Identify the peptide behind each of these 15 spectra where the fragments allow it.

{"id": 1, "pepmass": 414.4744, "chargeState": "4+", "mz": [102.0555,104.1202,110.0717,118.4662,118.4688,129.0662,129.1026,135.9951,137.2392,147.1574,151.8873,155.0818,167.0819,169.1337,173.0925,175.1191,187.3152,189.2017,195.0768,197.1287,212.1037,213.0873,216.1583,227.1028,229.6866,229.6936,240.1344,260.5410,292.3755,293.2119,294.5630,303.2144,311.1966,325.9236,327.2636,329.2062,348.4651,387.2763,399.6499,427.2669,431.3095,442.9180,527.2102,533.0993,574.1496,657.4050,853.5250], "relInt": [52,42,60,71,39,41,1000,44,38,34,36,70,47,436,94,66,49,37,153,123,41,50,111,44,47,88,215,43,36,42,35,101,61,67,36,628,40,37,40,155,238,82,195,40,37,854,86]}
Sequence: QEATDEKPVPEKKR (90%)
Identified fragments: 102.0555 is immonium E, 155.0818 is AT-H2O internal, 169.1337 is PV-CO internal, 173.0925 is AT internal, 175.1191 is y1, 197.1287 is PV internal, 216.1583 is y3^2, 227.1028 is PE internal, 303.2144 is y2, 329.2062 is y5^2, 427.2669 is y7^2, 431.3095 is y3, 442.9180 is y11^3, 527.2102 is b5-H2O, 657.4050 is y5, 853.5250 is y7

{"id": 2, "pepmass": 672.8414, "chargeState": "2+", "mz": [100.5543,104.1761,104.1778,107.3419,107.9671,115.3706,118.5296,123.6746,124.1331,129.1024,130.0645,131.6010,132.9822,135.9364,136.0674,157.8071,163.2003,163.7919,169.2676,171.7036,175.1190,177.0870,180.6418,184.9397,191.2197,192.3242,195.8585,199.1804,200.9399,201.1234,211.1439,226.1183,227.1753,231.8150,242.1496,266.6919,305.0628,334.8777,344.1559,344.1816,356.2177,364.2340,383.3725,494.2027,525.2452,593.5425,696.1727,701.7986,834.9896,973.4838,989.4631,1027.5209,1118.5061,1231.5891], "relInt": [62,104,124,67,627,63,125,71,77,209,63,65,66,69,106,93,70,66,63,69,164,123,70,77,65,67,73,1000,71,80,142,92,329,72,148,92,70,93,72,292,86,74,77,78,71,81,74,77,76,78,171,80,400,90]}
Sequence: IIESQQDEINR (90%)
Identified fragments: 175.1190 is y1, 199.1804 is a2, 227.1753 is b2, 344.1559 is SQQ internal, 356.2177 is b3, 989.4631 is y8, 1118.5061 is y9, 1231.5891 is y10

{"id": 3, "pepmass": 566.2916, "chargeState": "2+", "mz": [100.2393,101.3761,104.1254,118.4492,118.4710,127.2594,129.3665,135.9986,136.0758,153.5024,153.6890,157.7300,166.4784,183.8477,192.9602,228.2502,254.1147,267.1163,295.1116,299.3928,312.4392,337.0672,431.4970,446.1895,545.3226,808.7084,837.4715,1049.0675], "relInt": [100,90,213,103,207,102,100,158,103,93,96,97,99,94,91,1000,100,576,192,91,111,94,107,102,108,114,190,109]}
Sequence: MYVSYLLDK (60%) or something unlisted (40%)
Identified fragments: 136.0758 is immonium Y, 267.1163 is a2, 295.1116 is b2, 837.4715 is y7

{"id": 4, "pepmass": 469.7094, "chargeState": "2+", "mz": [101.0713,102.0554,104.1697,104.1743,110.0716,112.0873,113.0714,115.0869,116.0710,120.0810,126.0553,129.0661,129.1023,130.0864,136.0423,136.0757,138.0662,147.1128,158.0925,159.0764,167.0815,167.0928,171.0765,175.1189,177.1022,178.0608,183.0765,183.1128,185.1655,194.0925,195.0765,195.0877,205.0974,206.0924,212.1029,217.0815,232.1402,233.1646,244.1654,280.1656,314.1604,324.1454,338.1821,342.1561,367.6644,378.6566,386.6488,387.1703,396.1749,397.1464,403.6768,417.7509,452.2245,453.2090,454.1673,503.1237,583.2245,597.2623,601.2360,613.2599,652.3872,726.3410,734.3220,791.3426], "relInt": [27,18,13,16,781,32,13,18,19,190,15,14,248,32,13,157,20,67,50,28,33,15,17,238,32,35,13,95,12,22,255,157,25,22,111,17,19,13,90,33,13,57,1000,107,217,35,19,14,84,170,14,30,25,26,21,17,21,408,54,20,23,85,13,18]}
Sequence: FGHGSDYR (99%)
Identified fragments: 110.0716 is immonium H, 112.0873 is immonium R-NH3, 120.0810 is immonium F, 136.0757 is immonium Y, 158.0925 is y1-NH3, 167.0928 is GH-CO internal, 175.1189 is y1, 177.1022 is a2, 195.0877 is GH internal, 205.0974 is b2, 314.1604 is a3, 324.1454 is b3-H2O, 338.1821 is y2, 342.1561 is b3, 367.6644 is y6^2, 387.1703 is y7-H2O^2, 396.1749 is y7^2, 397.1464 is HGSD internal, 453.2090 is y3, 583.2245 is b6-H2O, 597.2623 is y5, 601.2360 is b6, 734.3220 is y6, 791.3426 is y7

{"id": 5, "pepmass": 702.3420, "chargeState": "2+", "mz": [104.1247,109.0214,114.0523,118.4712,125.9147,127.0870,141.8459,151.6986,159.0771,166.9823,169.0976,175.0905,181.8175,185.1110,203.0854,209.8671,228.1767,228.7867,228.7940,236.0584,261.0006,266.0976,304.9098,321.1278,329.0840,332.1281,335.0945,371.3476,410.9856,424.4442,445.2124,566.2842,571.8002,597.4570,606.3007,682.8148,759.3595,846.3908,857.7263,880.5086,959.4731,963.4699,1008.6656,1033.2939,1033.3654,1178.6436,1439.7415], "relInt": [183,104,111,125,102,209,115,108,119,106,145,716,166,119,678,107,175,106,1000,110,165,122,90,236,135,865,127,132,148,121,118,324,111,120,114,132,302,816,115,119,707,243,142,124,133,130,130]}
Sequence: AMELLSAC(+57.02)QGPAR (90%)
Identified fragments: 175.0905 is a2, 203.0854 is b2, 332.1281 is b3, 445.2124 is b4, 759.3595 is y7, 846.3908 is y8, 959.4731 is y9

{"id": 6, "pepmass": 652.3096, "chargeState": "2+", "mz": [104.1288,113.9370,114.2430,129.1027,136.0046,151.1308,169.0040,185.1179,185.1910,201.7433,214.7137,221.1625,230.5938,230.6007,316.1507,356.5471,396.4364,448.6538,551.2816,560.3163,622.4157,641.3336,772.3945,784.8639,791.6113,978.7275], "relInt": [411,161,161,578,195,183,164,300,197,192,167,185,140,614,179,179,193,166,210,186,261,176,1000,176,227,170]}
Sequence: SDISEPDREQK (90%)
Identified fragments: 129.1027 is y1-H2O, 316.1507 is b3, 551.2816 is y9^2, 560.3163 is y4, 772.3945 is y6

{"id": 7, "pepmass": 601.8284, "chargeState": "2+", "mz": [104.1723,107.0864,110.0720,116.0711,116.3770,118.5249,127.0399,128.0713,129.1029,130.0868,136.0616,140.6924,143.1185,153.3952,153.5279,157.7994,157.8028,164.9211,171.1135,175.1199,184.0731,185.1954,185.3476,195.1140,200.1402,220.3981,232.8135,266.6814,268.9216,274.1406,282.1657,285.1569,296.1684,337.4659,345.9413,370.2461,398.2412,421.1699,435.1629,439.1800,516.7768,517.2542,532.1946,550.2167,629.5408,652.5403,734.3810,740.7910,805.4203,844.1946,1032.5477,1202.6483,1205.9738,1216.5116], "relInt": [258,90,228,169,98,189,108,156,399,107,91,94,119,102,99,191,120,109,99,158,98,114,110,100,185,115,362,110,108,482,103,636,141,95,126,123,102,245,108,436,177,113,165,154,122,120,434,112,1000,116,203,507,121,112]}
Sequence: VANIASTQDRK (90%)
Identified fragments: 129.1029 is y1-H2O, 130.0868 is y1-NH3, 143.1185 is a2, 171.1135 is b2, 285.1569 is b3, 370.2461 is a4, 398.2412 is b4, 516.7768 is y9^2, 734.3810 is y6, 805.4203 is y7, 1032.5477 is y9, 1202.6483 is prec

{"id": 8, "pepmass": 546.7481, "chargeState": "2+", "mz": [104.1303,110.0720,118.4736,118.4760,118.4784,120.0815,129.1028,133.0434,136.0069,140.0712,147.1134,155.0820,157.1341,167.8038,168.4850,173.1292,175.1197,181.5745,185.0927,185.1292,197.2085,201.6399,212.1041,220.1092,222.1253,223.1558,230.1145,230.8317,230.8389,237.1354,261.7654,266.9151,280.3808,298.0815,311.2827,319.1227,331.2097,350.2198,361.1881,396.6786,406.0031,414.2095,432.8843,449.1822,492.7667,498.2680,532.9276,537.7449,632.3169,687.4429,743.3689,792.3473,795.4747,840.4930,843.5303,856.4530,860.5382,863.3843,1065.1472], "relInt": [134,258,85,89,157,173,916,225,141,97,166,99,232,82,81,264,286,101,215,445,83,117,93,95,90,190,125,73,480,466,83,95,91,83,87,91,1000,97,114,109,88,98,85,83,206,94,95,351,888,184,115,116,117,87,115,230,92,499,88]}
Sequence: QTAC(+57.02)WDGVR (99%)
Identified fragments: 133.0434 is immonium C(cam), 175.1197 is y1, 212.1041 is b2-H2O, 230.1145 is b2, 331.2097 is y3, 396.6786 is y6^2, 537.7449 is prec-H2O^2, 632.3169 is y5, 792.3473 is y6, 863.3843 is y7

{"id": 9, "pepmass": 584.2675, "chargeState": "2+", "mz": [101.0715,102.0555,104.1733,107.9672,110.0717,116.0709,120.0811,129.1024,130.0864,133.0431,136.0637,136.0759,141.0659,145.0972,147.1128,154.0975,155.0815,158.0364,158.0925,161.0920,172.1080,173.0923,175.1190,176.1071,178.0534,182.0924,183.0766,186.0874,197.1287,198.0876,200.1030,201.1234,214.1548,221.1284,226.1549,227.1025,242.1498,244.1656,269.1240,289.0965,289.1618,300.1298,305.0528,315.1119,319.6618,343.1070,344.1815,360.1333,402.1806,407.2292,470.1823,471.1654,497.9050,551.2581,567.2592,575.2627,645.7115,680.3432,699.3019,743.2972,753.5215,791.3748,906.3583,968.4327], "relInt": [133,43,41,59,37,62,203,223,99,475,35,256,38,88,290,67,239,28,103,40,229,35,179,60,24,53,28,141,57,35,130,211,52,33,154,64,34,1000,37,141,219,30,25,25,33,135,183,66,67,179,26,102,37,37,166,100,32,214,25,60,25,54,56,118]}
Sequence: QAC(+57.02)QLC(+57.02)YPK (99%)
Identified fragments: 101.0715 is a1, 129.1024 is y1-H2O, 130.0864 is y1-NH3, 133.0431 is immonium C(cam), 136.0759 is immonium Y, 147.1128 is y1, 172.1080 is a2, 182.0924 is b2-H2O, 183.0766 is b2-NH3, 200.1030 is b2, 214.1548 is QL-CO internal, 226.1549 is y2-H2O, 242.1498 is QL internal, 244.1656 is y2, 289.0965 is C(+57.02)Q internal, 343.1070 is b3-NH3, 360.1333 is b3, 402.1806 is C(+57.02)QL internal, 407.2292 is y3, 470.1823 is b4-H2O, 471.1654 is b4-NH3, 567.2592 is y4, 575.2627 is prec-H2O^2, 680.3432 is y5, 743.2972 is b6-H2O, 791.3748 is y6-NH3, 906.3583 is b7-H2O, 968.4327 is y7

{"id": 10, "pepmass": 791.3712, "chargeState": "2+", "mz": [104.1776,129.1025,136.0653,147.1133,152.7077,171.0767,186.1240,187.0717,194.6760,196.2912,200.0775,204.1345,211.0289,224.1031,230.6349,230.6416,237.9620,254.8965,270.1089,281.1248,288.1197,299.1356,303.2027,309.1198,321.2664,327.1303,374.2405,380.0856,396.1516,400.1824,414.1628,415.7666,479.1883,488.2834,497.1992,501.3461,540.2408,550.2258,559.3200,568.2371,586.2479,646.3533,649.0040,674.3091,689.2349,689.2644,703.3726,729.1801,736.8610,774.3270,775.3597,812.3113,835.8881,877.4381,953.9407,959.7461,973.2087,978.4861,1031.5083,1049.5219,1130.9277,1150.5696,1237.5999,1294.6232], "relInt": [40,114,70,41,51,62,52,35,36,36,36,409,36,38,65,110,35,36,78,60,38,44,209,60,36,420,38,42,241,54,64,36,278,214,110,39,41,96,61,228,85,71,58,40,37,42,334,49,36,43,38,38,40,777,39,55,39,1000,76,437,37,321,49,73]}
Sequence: EGTGSTATSSGSAGGAVGK (99%)
Identified fragments: 129.1025 is y1-H2O, 147.1133 is y1, 186.1240 is y2-H2O, 187.0717 is b2, 204.1345 is y2, 270.1089 is b3-H2O, 288.1197 is b3, 303.2027 is y3, 327.1303 is b4-H2O, 374.2405 is y4, 414.1628 is b5-H2O, 488.2834 is y6, 559.3200 is y7, 586.2479 is b7-H2O, 646.3533 is y8, 703.3726 is y9, 774.3270 is b9-H2O, 877.4381 is y11, 978.4861 is y12, 1031.5083 is y13-H2O, 1049.5219 is y13, 1150.5696 is y14, 1237.5999 is y15, 1294.6232 is y16

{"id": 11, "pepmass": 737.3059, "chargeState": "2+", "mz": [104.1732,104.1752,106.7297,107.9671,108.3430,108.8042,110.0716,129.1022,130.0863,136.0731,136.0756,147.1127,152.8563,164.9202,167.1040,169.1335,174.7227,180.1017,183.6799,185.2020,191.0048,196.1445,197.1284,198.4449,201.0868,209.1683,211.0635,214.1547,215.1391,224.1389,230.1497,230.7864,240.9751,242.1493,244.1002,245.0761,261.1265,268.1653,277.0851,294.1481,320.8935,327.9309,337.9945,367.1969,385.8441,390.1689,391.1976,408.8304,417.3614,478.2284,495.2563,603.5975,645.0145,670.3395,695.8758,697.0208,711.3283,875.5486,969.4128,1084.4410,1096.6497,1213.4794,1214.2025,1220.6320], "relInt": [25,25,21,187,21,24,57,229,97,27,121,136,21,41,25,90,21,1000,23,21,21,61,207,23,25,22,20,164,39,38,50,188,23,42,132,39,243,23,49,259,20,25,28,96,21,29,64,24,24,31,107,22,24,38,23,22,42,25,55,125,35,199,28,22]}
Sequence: LM(+15.99)EDEETDQGYK (99%)
Identified fragments: 129.1022 is y1-H2O, 130.0863 is y1-NH3, 136.0756 is immonium Y, 147.1127 is y1, 197.1284 is b2-CH4SO, 261.1265 is b2, 367.1969 is y3, 390.1689 is b3, 478.2284 is y4-NH3, 495.2563 is y4, 711.3283 is y6, 969.4128 is y8, 1084.4410 is y9, 1213.4794 is y10

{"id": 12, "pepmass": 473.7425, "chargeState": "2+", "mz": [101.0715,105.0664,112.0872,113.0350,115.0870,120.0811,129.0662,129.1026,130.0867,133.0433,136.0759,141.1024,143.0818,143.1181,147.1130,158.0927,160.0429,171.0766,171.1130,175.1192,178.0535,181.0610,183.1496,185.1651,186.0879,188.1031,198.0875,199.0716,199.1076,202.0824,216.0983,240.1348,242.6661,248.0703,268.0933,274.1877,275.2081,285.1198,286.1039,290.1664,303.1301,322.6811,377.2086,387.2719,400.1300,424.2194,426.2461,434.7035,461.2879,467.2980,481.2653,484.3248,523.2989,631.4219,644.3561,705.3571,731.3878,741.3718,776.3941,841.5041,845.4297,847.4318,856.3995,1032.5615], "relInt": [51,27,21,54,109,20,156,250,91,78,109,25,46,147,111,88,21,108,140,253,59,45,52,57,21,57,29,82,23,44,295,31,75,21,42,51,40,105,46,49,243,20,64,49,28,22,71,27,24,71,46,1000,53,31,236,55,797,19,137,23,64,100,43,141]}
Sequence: TNSC(+57.02)PIVR (99%)
Identified fragments: 112.0872 is immonium R-NH3, 133.0433 is immonium C(cam), 158.0927 is y1-NH3, 175.1192 is y1, 188.1031 is a2, 198.0875 is b2-H2O, 199.0716 is b2-NH3, 202.0824 is NS internal, 216.0983 is b2, 242.6661 is y4^2, 248.0703 is SC(+57.02) internal, 274.1877 is y2, 285.1198 is b3-H2O, 286.1039 is b3-NH3, 303.1301 is b3, 322.6811 is y5^2, 387.2719 is y3, 467.2980 is y4-NH3, 484.3248 is y4, 644.3561 is y5, 731.3878 is y6, 845.4297 is y7

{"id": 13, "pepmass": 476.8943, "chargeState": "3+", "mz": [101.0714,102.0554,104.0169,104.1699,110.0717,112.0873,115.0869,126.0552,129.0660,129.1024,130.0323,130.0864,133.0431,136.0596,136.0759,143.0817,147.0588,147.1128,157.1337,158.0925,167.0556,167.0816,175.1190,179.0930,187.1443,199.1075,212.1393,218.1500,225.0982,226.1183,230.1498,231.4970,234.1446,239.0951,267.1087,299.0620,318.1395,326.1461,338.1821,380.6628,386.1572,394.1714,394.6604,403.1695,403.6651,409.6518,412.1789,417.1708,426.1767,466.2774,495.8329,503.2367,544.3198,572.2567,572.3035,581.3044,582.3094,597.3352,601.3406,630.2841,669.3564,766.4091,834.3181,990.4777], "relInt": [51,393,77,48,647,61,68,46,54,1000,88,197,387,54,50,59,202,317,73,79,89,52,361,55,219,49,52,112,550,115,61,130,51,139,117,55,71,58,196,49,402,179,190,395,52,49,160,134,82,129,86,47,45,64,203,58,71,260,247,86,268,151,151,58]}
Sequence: HEHVC(+57.02)PPPQEAK (99%)
Identified fragments: 101.0714 is immonium Q, 102.0554 is immonium E, 110.0717 is immonium H, 129.1024 is y1-H2O, 130.0864 is y1-NH3, 133.0431 is immonium C(cam), 147.1128 is y1, 218.1500 is y2, 267.1087 is b2, 380.6628 is b6^2, 386.1572 is b3-H2O, 503.2367 is b4, 572.3035 is y5, 669.3564 is y6, 766.4091 is y7

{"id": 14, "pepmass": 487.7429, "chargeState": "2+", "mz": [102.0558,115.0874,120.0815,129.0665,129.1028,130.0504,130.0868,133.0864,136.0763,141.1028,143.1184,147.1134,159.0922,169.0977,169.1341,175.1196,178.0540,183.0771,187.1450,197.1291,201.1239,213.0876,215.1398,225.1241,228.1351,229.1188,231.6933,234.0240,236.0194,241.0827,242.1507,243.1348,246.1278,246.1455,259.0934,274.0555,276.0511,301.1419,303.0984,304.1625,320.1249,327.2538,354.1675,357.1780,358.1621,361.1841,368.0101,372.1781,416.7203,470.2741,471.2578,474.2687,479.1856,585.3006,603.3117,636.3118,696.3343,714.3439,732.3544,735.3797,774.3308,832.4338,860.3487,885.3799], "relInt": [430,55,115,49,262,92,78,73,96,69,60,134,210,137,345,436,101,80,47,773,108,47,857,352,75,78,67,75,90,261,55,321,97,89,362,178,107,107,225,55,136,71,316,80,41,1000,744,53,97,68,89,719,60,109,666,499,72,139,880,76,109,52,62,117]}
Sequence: EELELGER (99%)
Identified fragments: 102.0558 is a1, 175.1196 is y1, 241.0827 is b2-H2O, 259.0934 is b2, 304.1625 is y2, 354.1675 is b3-H2O, 361.1841 is y3, 372.1781 is b3, 474.2687 is y4, 585.3006 is y5-H2O, 603.3117 is y5

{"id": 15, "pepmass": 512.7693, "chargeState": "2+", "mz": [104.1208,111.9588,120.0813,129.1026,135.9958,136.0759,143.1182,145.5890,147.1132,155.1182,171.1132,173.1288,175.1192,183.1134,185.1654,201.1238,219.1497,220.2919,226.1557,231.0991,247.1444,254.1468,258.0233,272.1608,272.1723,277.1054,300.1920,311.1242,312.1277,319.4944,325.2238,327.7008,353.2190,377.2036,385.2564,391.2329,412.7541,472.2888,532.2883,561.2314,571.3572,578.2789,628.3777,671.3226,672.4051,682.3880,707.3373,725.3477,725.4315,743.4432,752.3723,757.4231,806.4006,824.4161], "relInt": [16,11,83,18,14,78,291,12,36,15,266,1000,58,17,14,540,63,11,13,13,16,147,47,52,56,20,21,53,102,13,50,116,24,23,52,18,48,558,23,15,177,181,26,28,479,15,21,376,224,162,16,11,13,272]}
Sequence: SLVFSNTEK (98%)
Identified fragments: 120.0813 is immonium F, 129.1026 is y1-H2O, 147.1132 is y1, 173.1288 is a2, 183.1134 is b2-H2O, 201.1238 is b2, 219.1497 is VF-CO internal, 231.0991 is TE internal, 247.1444 is VF internal, 300.1920 is b3, 377.2036 is y3, 578.2789 is y5, 707.3373 is y6-H2O, 725.3477 is y6, 806.4006 is y7-H2O, 824.4161 is y7

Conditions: Organism of origin: Mus musculus. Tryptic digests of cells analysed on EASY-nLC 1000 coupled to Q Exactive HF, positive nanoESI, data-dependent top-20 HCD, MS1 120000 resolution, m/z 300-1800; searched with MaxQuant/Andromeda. The sample was digested using trypsin. Acquired on Q Exactive HF. These are deconvoluted peaks, so an ion of higher charge, the precursor included, can appear at its 1+ m/z.